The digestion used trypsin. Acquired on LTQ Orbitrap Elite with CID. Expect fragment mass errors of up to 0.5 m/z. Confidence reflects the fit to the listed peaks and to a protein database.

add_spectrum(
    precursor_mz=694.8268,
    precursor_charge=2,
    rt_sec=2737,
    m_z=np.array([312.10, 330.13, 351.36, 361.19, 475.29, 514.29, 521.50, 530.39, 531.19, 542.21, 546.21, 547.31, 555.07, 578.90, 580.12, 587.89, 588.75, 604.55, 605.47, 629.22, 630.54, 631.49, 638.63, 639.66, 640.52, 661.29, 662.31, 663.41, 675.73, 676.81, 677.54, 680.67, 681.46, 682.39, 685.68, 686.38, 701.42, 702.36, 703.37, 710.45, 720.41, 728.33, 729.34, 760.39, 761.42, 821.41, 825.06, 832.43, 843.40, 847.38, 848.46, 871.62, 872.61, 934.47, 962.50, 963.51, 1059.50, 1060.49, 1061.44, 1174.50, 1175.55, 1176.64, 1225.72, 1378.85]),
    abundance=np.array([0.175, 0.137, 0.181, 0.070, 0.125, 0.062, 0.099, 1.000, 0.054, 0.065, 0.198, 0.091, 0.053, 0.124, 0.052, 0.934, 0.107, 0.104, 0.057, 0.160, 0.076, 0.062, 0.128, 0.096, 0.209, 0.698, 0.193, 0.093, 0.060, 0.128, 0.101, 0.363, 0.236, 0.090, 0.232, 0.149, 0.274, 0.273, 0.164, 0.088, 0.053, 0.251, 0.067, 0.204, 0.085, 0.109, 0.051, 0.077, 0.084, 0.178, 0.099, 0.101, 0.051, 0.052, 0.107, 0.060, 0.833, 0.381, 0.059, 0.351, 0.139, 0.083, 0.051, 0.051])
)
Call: unidentified
Precursor neutral mass: 1387.639 Da